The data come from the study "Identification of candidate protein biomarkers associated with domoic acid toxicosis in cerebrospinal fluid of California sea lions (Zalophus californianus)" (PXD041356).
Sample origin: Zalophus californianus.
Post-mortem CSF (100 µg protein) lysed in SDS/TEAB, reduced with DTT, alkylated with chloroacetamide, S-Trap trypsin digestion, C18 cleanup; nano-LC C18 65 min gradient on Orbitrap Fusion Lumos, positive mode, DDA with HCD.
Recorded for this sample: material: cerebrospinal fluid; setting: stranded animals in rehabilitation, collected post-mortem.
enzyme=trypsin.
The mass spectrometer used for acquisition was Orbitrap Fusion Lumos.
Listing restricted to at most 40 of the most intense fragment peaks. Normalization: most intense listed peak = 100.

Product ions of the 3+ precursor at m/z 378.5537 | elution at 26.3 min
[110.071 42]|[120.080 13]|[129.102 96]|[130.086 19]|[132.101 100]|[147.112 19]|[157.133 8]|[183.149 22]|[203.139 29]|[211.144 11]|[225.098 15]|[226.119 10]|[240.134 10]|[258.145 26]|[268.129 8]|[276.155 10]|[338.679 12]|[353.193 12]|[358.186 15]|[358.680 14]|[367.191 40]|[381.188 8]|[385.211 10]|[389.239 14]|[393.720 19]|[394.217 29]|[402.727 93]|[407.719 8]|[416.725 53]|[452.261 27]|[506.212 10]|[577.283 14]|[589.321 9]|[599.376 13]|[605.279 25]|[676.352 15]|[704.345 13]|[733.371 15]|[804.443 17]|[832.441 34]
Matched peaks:
  132.101 y1
  203.139 y2
  452.261 b4
  589.321 b5
  676.352 b6
  338.679 b6^2
  733.371 b7
  367.191 b7^2
  832.441 b8
  416.725 b8^2
  211.144 b2-17
  358.186 b7-18^2
  358.680 b7-17^2
  407.719 b8-18^2
  804.443 a8
  225.098 int SH
  381.188 int HSGV
  110.071 Imm-H
Top hit: KVSHHSGVVAL
Probability correct: 0.99
Alternative assignments: n/a
Share of listed intensity explained: 48%
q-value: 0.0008
Source protein: Fibulin-1 (FBLN1, A0A6J2D2E0)
Location: 636-646
Protein's organism: Zalophus californianus
Peptide ends: one end was not made by the enzyme